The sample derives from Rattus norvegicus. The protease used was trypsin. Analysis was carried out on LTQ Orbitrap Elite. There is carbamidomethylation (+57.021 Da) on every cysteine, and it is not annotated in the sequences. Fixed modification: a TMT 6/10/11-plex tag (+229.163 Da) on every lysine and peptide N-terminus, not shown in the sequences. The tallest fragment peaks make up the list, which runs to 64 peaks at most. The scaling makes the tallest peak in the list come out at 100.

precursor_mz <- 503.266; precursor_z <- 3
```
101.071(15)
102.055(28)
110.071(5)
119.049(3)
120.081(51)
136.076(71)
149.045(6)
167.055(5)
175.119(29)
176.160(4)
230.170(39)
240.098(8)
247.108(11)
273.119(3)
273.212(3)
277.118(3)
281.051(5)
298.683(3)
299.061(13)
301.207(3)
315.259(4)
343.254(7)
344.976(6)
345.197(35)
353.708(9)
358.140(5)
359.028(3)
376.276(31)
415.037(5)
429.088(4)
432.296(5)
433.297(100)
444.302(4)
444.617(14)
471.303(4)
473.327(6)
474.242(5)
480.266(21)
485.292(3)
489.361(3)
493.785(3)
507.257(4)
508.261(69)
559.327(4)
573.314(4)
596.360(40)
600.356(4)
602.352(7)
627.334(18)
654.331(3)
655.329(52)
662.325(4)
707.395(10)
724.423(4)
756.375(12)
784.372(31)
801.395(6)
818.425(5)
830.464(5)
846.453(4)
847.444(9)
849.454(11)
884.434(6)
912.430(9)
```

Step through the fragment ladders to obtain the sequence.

Neutral mass 1506.776 Da (precursor m/z 503.266, 3+).

Take water plus a proton (19.018) as the start and read the y series from the C-terminus:
y1 376.276: +357.258 = K(+229.16)
y2 433.297: +57.021 = G
y3 596.360: +163.063 = Y
y4 724.423: +128.063 = Q
Final y -> MH+: 783.36 = an unassigned stretch

From a start of one proton (1.007), the b ions read from the N-terminal end:
b1 345.197: +344.190 = D with the terminal +229.16
b2 508.261: +163.064 = Y
b3 655.329: +147.068 = F
b4 784.372: +129.043 = E
b5 912.430: +128.058 = Q
Beyond the last b ion, up to the whole peptide (MH+, less water): 577.34 = an unassigned stretch

DYFEQYGK is the matched peptide, and its calculated mass is 1506.776 Da.

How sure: 0.99
Annotation:
  376.276 y1 +K
  433.297 y2 +G
  596.360 y3 +Y
  298.683 y3 2+
  724.423 y4 +Q
  345.197 b1 +D
  508.261 b2 +Y
  655.329 b3 +F
  784.372 b4 +E
  912.430 b5 +Q
  707.395 y4-NH3
  480.266 a2
  627.334 a3
  756.375 a4
  884.434 a5
  277.118 internal FE
  101.071 immonium Q
  102.055 immonium E
  120.081 immonium F
  136.076 immonium Y
  230.170 cleaved tag